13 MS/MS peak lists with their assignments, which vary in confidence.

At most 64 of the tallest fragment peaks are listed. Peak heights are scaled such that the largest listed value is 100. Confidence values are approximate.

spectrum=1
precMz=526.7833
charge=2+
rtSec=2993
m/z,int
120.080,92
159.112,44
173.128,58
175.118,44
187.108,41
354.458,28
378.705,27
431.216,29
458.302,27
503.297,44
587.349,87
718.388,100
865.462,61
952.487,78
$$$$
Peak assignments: 175.118 -> y1+; 458.302 -> y4+; 587.349 -> y5+; 718.388 -> y6+; 865.462 -> y7+; 952.487 -> y8+; 187.108 -> b2+; 159.112 -> a2+; 120.080 -> imm. F
Sequence: VSFMEALVR as its M+1 isotope
Reliability: almost certain
Share of listed intensity explained: 75%

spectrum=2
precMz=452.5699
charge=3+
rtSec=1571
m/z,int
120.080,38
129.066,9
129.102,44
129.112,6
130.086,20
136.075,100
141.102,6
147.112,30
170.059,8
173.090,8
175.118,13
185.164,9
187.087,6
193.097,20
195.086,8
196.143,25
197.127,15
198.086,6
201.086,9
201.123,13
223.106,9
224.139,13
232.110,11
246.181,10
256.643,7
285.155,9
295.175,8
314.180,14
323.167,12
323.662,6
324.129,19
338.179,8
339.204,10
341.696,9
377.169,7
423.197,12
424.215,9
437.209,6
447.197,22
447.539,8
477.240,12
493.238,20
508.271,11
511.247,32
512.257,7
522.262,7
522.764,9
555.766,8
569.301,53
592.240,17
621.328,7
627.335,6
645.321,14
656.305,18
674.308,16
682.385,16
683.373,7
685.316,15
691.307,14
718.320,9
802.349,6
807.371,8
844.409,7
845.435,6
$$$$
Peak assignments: 147.112 -> y1+; 246.181 -> y2+; 256.643 -> y4++; 569.301 -> y5+; 285.155 -> y5++; 682.385 -> y6+; 341.696 -> y6++; 845.435 -> y7+; 522.262 -> y9++; 511.247 -> b5+; 674.308 -> b6+; 844.409 -> b8+; 555.766 -> b10++; 129.102 -> y1-H2O+; 130.086 -> y1-NH3+; 224.139 -> b2-H2O+; 295.175 -> b3-H2O+; 424.215 -> b4-H2O+; 493.238 -> b5-H2O+; 656.305 -> b6-H2O+; 173.090 -> internal AE-CO; 195.086 -> internal GH; 201.086 -> internal AE; 324.129 -> internal GHE; 423.197 -> internal GHEV; 437.209 -> internal LGHE; 136.075 -> imm. Y; 522.764 -> y9++ isotope
Sequence: QIAES(-18.01)YLGHEVK
Reliability: about even
Next best: QIAE(-18.01)SYLGHEVK [less likely]
Too few site-determining ions to place the modification firmly.

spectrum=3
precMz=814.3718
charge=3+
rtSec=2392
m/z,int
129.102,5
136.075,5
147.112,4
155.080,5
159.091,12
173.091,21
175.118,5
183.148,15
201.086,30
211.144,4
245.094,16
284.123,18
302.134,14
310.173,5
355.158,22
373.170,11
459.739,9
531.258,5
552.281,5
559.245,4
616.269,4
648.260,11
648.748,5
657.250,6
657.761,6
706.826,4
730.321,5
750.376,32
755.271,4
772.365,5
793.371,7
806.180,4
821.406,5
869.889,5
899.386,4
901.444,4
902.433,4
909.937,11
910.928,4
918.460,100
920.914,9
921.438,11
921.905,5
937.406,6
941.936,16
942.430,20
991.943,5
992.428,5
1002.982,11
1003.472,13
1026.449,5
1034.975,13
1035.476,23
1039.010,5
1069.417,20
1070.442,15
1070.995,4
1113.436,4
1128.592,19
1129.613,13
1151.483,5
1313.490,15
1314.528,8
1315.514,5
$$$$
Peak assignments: 147.112 -> y1+; 310.173 -> y2+; 552.281 -> y4+; 750.376 -> y6+; 821.406 -> y7+; 918.460 -> y8+; 459.739 -> y8++; 1128.592 -> y10+; 869.889 -> y16++; 941.936 -> y18++; 1034.975 -> y19++; 201.086 -> b2+; 302.134 -> b3+; 373.170 -> b4+; 559.245 -> b5+; 616.269 -> b6+; 1069.417 -> b11+; 1313.490 -> b13+; 129.102 -> y1-H2O+; 901.444 -> y8-NH3+; 909.937 -> y18-CH4SO++; 1026.449 -> y19-NH3++; 284.123 -> b3-H2O+; 355.158 -> b4-H2O+; 173.091 -> a2+; 183.148 -> internal PL-CO; 211.144 -> internal PL; 245.094 -> internal PM(+15.99); 136.075 -> imm. Y; 159.091 -> imm. W; 942.430 -> y18++ isotope; 1035.476 -> y19++ isotope
Sequence: AETAWGSGDATPM(+15.99)PLPAPTNQYK and a sodium ion in place of a proton (+21.982 Da), position not fixed by the fragments
Reliability: highly likely

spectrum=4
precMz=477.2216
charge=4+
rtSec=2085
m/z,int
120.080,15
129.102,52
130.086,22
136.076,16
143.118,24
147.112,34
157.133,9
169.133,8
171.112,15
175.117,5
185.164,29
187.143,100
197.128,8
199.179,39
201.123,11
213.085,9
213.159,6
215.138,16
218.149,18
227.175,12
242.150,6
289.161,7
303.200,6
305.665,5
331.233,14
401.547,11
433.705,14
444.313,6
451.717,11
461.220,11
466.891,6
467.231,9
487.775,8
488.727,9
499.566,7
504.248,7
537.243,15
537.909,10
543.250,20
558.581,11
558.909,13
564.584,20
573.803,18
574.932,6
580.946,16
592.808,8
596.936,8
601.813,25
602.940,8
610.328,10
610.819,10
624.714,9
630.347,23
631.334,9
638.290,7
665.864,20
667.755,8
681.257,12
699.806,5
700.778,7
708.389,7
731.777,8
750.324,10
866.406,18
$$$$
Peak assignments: 147.112 -> y1+; 218.149 -> y2+; 331.233 -> y3+; 444.313 -> y4+; 451.717 -> y7++; 564.584 -> y13+++; 215.138 -> b2+; 667.755 -> b10++; 731.777 -> b11++; 129.102 -> y1-H2O+; 130.086 -> y1-NH3+; 201.123 -> y2-NH3+; 197.128 -> b2-H2O+; 187.143 -> a2+; 461.220 -> p-CH4SO++++; 136.076 -> imm. Y
Sequence: TLNDM(+15.99)RQEYEQLIAK with a calcium ion in place of two protons (+37.947 Da) (unlocalised)
Reliability: highly likely

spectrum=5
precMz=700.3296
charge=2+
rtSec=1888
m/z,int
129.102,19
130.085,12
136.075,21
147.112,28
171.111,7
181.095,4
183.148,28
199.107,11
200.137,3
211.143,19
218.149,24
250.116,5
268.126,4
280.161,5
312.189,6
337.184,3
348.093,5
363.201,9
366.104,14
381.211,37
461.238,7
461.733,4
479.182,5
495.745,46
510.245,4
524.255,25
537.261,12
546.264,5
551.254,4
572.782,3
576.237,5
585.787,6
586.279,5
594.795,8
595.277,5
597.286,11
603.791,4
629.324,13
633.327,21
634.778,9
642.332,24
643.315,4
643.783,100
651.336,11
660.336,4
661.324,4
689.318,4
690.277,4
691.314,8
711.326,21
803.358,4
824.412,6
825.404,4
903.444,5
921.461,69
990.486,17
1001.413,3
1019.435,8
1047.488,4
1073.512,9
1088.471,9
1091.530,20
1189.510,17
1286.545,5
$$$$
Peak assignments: 147.112 -> y1+; 218.149 -> y2+; 381.211 -> y3+; 510.245 -> y4+; 597.286 -> y5+; 711.326 -> y6+; 824.412 -> y7+; 921.461 -> y8+; 461.238 -> y8++; 1088.471 -> y9+; 1189.510 -> y10+; 1286.545 -> y11+; 643.783 -> y11++; 211.143 -> b2+; 312.189 -> b3+; 479.182 -> b4+; 576.237 -> b5+; 689.318 -> b6+; 803.358 -> b7+; 1019.435 -> b9+; 129.102 -> y1-H2O+; 130.085 -> y1-NH3+; 200.137 -> y2-H2O+; 363.201 -> y3-H2O+; 903.444 -> y8-H2O+; 990.486 -> y9-H3PO4+; 495.745 -> y9-H3PO4++; 1091.530 -> y10-H3PO4+; 546.264 -> y10-H3PO4++; 594.795 -> y11-H3PO4++; 634.778 -> y11-H2O++; 1001.413 -> b9-H2O+; 183.148 -> a2+; 661.324 -> a6+; 651.336 -> p-H3PO4++; 691.314 -> p-H2O++; 171.111 -> internal PT-CO; 181.095 -> internal PT-H2O; 199.107 -> internal PT; 348.093 -> internal PTS(+79.97)-H2O; 366.104 -> internal PTS(+79.97); 690.277 -> internal PTS(+79.97)PIN; 136.075 -> imm. Y
Sequence: LPTS(+79.97)PINSEYAK
Reliability: almost certain
Share of listed intensity explained: 80%

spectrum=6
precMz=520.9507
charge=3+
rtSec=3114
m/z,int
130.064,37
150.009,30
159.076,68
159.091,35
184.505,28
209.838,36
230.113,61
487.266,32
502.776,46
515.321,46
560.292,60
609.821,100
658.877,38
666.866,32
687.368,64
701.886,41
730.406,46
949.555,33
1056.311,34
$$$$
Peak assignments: 515.321 -> y5+; 687.368 -> y7+; 560.292 -> y11++; 609.821 -> y12++; 701.886 -> y14++; 730.406 -> y15++; 487.266 -> y15+++; 159.076 -> b2+; 230.113 -> b3+
Sequence: TGAIVDVPVGDGLLGR with a sodium ion in place of a proton (+21.982 Da); the site is not settled
Reliability: about even

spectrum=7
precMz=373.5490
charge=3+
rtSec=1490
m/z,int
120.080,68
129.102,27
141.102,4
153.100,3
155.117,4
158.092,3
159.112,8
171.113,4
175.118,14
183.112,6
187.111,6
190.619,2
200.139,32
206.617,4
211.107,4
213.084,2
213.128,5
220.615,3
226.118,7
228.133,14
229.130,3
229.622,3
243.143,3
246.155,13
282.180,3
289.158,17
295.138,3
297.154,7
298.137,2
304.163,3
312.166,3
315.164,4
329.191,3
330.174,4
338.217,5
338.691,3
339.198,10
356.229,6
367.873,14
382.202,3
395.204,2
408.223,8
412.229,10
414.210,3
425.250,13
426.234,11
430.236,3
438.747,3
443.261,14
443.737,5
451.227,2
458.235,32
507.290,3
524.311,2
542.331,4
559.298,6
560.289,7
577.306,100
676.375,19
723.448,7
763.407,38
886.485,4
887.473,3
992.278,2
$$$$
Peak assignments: 175.118 -> y1+; 246.155 -> y2+; 329.191 -> y3+; 430.236 -> y4+; 577.306 -> y5+; 289.158 -> y5++; 676.375 -> y6+; 338.691 -> y6++; 763.407 -> y7+; 382.202 -> y7++; 438.747 -> y8++; 243.143 -> b2+; 356.229 -> b3+; 443.261 -> b4+; 542.331 -> b5+; 158.092 -> y1-NH3+; 229.130 -> y2-NH3+; 312.166 -> y3-NH3+; 412.229 -> y4-H2O+; 206.617 -> y4-H2O++; 559.298 -> y5-H2O+; 330.174 -> y6-NH3++; 226.118 -> b2-NH3+; 338.217 -> b3-H2O+; 339.198 -> b3-NH3+; 425.250 -> b4-H2O+; 426.234 -> b4-NH3+; 213.128 -> b4-H2O++; 524.311 -> b5-H2O+; 367.873 -> p-NH3+++; 200.139 -> internal NL-CO; 228.133 -> internal NL; 297.154 -> internal NLS-H2O; 315.164 -> internal NLS; 120.080 -> imm. F
Sequence: KNLSVFTT(-18.01)AR
Reliability: more likely than not
Next best: KNLSVFT(-18.01)TAR [less likely]
Too few site-determining ions to place the modification firmly.

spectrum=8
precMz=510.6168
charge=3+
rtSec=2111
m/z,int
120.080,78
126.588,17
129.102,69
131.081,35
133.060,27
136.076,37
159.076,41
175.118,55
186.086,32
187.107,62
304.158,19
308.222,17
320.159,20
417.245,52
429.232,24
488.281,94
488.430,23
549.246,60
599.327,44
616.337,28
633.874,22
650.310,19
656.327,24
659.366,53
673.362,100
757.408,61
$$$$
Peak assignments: 175.118 -> y1+; 304.158 -> y2+; 417.245 -> y3+; 488.281 -> y4+; 616.337 -> y5+; 673.362 -> y6+; 159.076 -> b2+; 757.408 -> b7+; 131.081 -> a2+; 186.086 -> internal GQ
Sequence: SAVKIEEVGQALER as its M+1 isotope
Reliability: almost certain
Share of listed intensity explained: 46%

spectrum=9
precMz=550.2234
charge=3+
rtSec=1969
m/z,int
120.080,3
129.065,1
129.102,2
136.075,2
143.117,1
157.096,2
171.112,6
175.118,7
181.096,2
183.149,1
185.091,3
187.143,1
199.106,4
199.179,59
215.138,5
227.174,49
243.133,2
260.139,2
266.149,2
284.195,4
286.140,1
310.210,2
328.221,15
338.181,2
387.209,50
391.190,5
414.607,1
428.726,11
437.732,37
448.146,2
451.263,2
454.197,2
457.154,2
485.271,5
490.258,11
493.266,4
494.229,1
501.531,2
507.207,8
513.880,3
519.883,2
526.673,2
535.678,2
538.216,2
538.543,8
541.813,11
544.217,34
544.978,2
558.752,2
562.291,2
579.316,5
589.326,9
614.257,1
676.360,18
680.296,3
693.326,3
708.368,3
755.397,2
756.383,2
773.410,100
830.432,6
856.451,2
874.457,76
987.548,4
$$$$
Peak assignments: 175.118 -> y1+; 338.181 -> y2+; 451.263 -> y3+; 579.316 -> y4+; 708.368 -> y5+; 558.752 -> y8++; 680.296 -> y10++; 507.207 -> y11+++; 562.291 -> y4-NH3+; 544.217 -> p-H2O+++; 136.075 -> imm. Y
Sequence: EC(+57.02)NEEQLEQIYR with a calcium ion in place of two protons (+37.947 Da) (unlocalised)
Reliability: about even

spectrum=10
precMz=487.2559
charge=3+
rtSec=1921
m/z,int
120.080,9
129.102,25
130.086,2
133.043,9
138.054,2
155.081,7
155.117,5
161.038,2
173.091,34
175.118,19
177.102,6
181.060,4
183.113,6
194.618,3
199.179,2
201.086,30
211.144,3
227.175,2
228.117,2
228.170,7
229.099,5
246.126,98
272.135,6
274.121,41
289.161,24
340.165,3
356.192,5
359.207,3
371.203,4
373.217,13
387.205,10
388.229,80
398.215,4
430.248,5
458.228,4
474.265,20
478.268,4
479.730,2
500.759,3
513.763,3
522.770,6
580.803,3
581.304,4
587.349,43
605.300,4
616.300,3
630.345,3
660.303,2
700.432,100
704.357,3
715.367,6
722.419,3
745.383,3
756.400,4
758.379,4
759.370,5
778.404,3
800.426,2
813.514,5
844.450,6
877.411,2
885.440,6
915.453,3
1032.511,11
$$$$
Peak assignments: 175.118 -> y1+; 289.161 -> y2+; 388.229 -> y3+; 194.618 -> y3++; 756.400 -> y7+; 885.440 -> y8+; 1032.511 -> y9+; 580.803 -> y10++; 201.086 -> b2+; 704.357 -> b6+; 272.135 -> y2-NH3+; 371.203 -> y3-NH3+; 173.091 -> a2+; 120.080 -> imm. F; 581.304 -> y10++ isotope
Sequence: AEVKFEGDT(-18.01)LVNR
Reliability: about even
Next best: AEVKFEGD(-18.01)TLVNR [less likely]
Too few site-determining ions to place the modification firmly.

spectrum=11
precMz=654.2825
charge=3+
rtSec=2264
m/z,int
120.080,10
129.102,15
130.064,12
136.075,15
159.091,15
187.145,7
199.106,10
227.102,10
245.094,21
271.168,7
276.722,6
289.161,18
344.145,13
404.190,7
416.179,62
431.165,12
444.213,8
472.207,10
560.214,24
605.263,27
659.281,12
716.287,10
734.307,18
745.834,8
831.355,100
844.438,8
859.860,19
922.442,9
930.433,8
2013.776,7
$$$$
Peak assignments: 289.161 -> y3+; 404.190 -> y4+; 605.263 -> y6+; 734.307 -> y7+; 831.355 -> y8+; 416.179 -> y8++; 930.433 -> y9+; 344.145 -> b3+; 472.207 -> b4+; 716.287 -> b6+; 199.106 -> internal PE-CO; 227.102 -> internal PE; 245.094 -> internal PM(+15.99); 560.214 -> internal PM(+15.99)WE; 659.281 -> internal PM(+15.99)WEV; 159.091 -> imm. W
Sequence: DDIQPM(+15.99)WEVPENSN(+0.98)GGR
Reliability: more likely than not
Next best: DDIQPMW(+15.99)EVPENSN(+0.98)GGR [less likely]; DDIQP(+15.99)MWEVPENSN(+0.98)GGR [less likely]
Too few site-determining ions to place the modification firmly.

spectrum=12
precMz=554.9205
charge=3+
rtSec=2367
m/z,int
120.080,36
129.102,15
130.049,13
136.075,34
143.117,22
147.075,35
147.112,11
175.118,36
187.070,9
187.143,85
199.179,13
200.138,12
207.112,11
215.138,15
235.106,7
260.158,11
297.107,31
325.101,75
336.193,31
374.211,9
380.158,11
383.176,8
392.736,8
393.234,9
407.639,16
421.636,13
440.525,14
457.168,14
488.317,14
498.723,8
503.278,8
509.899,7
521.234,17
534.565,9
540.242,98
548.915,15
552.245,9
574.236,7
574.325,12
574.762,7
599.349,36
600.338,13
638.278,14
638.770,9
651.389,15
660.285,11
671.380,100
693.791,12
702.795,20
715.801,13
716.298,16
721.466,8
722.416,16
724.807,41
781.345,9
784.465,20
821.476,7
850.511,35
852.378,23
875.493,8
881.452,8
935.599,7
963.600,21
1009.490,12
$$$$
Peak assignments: 175.118 -> y1+; 488.317 -> y4+; 722.416 -> y6+; 821.476 -> y7+; 660.285 -> y11++; 440.525 -> y11+++; 724.807 -> y12++; 781.345 -> y13++; 521.234 -> y13+++; 215.138 -> b2+; 715.801 -> y12-H2O++; 716.298 -> y12-NH3++; 187.143 -> a2+; 548.915 -> p-H2O+++; 136.075 -> imm. Y
Sequence: TLEGDC(+57.02)QVAYTVIR plus a calcium ion in place of two protons (+37.947 Da), site not determined
Reliability: highly likely

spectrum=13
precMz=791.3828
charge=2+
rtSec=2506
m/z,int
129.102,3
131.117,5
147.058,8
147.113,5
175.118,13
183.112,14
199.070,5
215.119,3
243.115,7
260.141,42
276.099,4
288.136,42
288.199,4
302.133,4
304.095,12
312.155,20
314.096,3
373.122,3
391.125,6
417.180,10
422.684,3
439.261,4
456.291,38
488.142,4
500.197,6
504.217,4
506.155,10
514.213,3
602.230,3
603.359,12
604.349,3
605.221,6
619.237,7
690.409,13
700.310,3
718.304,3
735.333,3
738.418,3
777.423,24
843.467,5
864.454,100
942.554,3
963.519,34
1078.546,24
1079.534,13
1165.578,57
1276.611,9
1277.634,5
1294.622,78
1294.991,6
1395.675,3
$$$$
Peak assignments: 175.118 -> y1+; 288.199 -> y2+; 456.291 -> y4+; 603.359 -> y5+; 777.423 -> y7+; 864.454 -> y8+; 963.519 -> y9+; 1078.546 -> y10+; 1165.578 -> y11+; 1294.622 -> y12+; 288.136 -> b2+; 417.180 -> b3+; 619.237 -> b5+; 718.304 -> b6+; 439.261 -> y4-NH3+; 1276.611 -> y12-H2O+; 260.141 -> a2+; 276.099 -> internal C(+71.04)E-CO; 302.133 -> internal SDV; 304.095 -> internal C(+71.04)E; 391.125 -> internal C(+71.04)ES; 506.155 -> internal C(+71.04)ESD
Sequence: LC(+71.04)ESDVSSSFPALR
Reliability: more likely than not

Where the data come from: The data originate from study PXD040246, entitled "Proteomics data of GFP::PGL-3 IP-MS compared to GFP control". The sample was prepared from Caenorhabditis elegans. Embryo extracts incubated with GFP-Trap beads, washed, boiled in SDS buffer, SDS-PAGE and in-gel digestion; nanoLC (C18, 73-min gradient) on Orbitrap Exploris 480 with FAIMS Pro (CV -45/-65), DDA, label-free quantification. Digestion protease: trypsin. Tandem mass spectra were obtained on Orbitrap Exploris 480 by means of HCD fragmentation.